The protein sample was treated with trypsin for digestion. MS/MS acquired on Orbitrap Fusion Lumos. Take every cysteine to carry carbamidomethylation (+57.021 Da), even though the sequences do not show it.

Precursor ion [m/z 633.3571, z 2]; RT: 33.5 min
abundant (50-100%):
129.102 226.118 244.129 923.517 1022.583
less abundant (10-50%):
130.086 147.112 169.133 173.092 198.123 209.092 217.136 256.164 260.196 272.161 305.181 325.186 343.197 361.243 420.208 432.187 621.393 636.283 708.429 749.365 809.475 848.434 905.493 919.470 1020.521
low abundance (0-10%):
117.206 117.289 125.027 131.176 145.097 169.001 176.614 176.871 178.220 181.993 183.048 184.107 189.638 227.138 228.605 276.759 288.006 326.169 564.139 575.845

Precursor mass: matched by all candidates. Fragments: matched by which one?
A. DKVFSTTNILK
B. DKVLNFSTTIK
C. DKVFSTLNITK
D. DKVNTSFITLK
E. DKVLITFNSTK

D
Matched b and y ion counts: 7 for A, 8 for B, 7 for C, 11 for D and 6 for E.

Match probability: 99%
Peak labels: 129.102 = y1-H2O | 130.086 = y1-NH3 | 147.112 = y1 | 226.118 = b2-H2O | 244.129 = b2 | 260.196 = y2 | 325.186 = b3-H2O | 326.169 = b3-NH3 | 343.197 = b3 | 361.243 = y3 | 575.845 = y10 2+ | 621.393 = y5 | 708.429 = y6 | 809.475 = y7 | 923.517 = y8 | 1022.583 = y9